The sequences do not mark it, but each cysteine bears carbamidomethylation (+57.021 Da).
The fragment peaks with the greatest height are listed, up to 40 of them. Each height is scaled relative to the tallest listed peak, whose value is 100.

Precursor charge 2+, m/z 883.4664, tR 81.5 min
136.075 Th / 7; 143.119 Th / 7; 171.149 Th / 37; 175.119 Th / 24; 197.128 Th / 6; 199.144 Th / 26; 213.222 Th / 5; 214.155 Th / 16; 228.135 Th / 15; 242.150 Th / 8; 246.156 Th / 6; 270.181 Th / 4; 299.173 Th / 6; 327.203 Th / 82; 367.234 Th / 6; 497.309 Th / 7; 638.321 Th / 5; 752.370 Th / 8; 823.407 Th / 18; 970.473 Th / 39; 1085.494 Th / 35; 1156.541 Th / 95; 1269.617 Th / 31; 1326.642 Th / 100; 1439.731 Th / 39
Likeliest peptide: VVQIGIADFANSAAYAR [high, 99%]
Modified residues: none; Elemental formula: C79H124N22O24; Theoretical neutral mass: 1764.9159 Da; Mass error: +1.3 ppm; Share of listed intensity explained: 96%; Bond coverage: 12 of 16; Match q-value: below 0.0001
Marked peaks: imm. Y 136.08, a2 171.15, y1 175.12, b2 199.14, int(QI-CO) 214.16, int(VQ) 228.14, int(QI) 242.15, y2 246.16, int(QIG) 299.17, b3 327.20, b5 497.31, y6 638.32, y7 752.37, y8 823.41, y9 970.47, y10 1085.49, y11 1156.54, y12 1269.62, y13 1326.64, y14 1439.73

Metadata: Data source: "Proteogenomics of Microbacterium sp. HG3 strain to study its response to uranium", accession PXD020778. Organism(s): Microbacterium sp. The sample: strain: HG3. The enzyme used for digestion was trypsin. Mass spectrometer used: Q Exactive HF.